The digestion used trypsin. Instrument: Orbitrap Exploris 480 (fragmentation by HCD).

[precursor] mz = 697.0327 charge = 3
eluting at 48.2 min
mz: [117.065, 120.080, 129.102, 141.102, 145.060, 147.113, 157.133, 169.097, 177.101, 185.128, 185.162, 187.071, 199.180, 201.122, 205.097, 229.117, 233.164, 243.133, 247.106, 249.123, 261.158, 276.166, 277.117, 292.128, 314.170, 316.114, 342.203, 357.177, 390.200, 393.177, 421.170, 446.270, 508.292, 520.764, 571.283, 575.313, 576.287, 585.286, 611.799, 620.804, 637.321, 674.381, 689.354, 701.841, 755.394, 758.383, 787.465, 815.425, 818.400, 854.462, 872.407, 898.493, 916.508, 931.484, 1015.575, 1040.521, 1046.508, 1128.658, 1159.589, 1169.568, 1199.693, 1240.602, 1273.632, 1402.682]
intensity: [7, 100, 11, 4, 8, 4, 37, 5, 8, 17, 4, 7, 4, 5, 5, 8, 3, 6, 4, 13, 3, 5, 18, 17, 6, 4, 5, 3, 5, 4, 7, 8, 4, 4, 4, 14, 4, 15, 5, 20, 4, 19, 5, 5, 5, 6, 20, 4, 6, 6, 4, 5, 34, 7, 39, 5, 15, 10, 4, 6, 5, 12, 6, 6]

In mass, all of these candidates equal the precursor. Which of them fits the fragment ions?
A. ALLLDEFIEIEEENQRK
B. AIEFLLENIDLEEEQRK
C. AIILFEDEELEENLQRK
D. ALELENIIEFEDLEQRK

Answer B: AIEFLLENIDLEEEQRK. b and y ion matches: 2 for A, 13 for B, 5 for C and 3 for D.

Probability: 0.99
Marked peaks:
120.08 immonium F
129.10 y1-H2O
147.11 y1
157.13 a2
185.13 b2
314.17 b3
342.20 internal IDL
357.18 internal LEN
390.20 internal IEF
637.32 y10^2
689.35 y5
701.84 y11^2
758.38 y12^2
818.40 y6
931.48 y7
1046.51 y8
1159.59 y9
1273.63 y10
1402.68 y11
Probable second peptide in the scan: SGFEPASLKEEVGEEAIVELVENGKK (4+, m/z 697.86): b2 145.06, b3 292.13, b4 421.17, y4 446.27, y5 575.31, y6 674.38, y7 787.47, y8 916.51, y9 1015.58, y10 1128.66, y11 1199.69